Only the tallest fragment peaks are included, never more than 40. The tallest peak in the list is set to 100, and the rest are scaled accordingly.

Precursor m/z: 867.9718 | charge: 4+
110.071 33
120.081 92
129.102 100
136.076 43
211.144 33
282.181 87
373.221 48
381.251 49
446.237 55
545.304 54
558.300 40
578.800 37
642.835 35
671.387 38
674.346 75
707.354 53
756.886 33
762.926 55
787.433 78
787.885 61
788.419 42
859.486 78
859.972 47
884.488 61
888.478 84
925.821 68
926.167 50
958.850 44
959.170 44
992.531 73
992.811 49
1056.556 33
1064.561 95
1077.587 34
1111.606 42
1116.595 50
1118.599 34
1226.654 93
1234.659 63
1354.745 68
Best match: AKREAEELSAAQEVAAKISGLTVDLTLEVGQGGK
Probability correct: 90%
PTMs: none; Chemical formula: C148H254N42O53; Precursor mass error: +3.2 ppm; Share of listed intensity explained: 33%; From protein: Large ribosomal subunit protein bL9 (rplI, B2URE5); Position in protein: 58-91; Organism: Akkermansia muciniphila; Neutral mass: 3467.858 Da
Peaks accounted for:
110.071 33 ?
120.081 92 ?
129.102 100 y1-H2O
136.076 43 ?
211.144 33 ?
282.181 87 ?
373.221 48 ?
381.251 49 ?
446.237 55 y5
545.304 54 y6
558.300 40 ?
578.800 37 b11^2+
642.835 35 b12^2+
671.387 38 ?
674.346 75 y7
707.354 53 b13^2+
756.886 33 b14^2+
762.926 55 ?
787.433 78 y8
787.885 61 ?
788.419 42 ?
859.486 78 ?
859.972 47 ?
884.488 61 ?
888.478 84 y9
925.821 68 ?
926.167 50 ?
958.850 44 ?
959.170 44 ?
992.531 73 ?
992.811 49 ?
1056.556 33 ?
1064.561 95 ?
1077.587 34 ?
1111.606 42 ?
1116.595 50 y11
1118.599 34 b22-H2O^2+
1226.654 93 ?
1234.659 63 b24^2+
1354.745 68 ?

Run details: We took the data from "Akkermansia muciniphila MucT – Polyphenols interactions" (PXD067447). This sample is of Akkermansia muciniphila ATCC BAA-835 origin. Sample details: strain: MucT (ATCC BAA-835); material: cells; medium: basal medium; treatment: vehicle control; time: 21 h. The peptides result from digestion with trypsin. MS/MS on Orbitrap Exploris 480, fragmentation by HCD.